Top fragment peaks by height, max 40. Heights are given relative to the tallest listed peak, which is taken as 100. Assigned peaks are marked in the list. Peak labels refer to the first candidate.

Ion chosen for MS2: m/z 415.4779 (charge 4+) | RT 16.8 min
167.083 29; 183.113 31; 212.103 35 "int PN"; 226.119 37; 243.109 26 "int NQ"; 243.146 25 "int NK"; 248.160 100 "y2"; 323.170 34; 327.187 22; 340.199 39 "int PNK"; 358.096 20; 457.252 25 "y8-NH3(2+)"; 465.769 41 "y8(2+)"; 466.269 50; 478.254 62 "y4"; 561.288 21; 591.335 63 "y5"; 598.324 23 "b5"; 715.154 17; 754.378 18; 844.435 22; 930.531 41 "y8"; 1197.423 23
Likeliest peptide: INKNQMPNKITETK
Certainty: 0.90
Other candidates: -
Modified residues: none
Calculated monoisotopic mass: 1657.8821 Da
Precursor error: +0.2 ppm
Cleavages seen: 5 of 13
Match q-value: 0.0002
Observed mass: 1657.882 Da
Order not fixed by the main ion series: I1-Q5, P7-K9, T11-E12, T13-K14

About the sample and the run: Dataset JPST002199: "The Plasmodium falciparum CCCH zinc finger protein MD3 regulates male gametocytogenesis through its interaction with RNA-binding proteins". BioID proximity labelling in gametocytes, streptavidin enrichment of biotinylated proteins, then LC-MS/MS proteomics. Recorded for this sample: organism: Plasmodium falciparum. The digest was prepared with trypsin. The peptide ions were fragmented by HCD.